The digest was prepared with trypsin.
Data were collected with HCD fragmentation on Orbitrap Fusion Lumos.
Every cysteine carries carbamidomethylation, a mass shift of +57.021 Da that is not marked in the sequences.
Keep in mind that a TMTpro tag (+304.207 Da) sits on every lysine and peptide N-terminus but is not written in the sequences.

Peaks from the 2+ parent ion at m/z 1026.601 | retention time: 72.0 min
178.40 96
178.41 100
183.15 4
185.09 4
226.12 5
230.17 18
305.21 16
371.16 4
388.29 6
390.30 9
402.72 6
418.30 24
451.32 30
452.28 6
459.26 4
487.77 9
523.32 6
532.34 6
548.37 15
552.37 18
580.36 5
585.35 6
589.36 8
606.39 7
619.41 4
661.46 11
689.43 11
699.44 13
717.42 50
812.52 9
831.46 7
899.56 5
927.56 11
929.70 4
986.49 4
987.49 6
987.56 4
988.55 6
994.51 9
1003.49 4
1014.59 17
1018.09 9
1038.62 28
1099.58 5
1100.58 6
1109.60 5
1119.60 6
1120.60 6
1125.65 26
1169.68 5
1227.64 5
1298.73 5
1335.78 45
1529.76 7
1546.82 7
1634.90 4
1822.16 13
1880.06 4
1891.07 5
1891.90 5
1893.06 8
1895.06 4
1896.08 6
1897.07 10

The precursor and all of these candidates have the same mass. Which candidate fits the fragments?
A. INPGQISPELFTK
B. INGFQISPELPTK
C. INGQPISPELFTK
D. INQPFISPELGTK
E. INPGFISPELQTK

C, sequence INGQPISPELFTK. Match counts for b and y ions: 11 for A, 6 for B, 14 for C, 5 for D and 5 for E.

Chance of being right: 0.99
Peak identities: y1 at 451.32 | y2 at 552.37 | y3 at 699.44 | y4 at 812.52 | y6 at 1038.62 | y7 at 1125.65 | y9 at 1335.78 | y12 at 1634.90 | b1 at 418.30 | b2 at 532.34 | b3 at 589.36 | b4 at 717.42 | b6 at 927.56 | b7 at 1014.59 | a1 at 390.30 | a4 at 689.43 | a6 at 899.56 | precursor-NH3++ at 1018.09 | whole tag at 305.21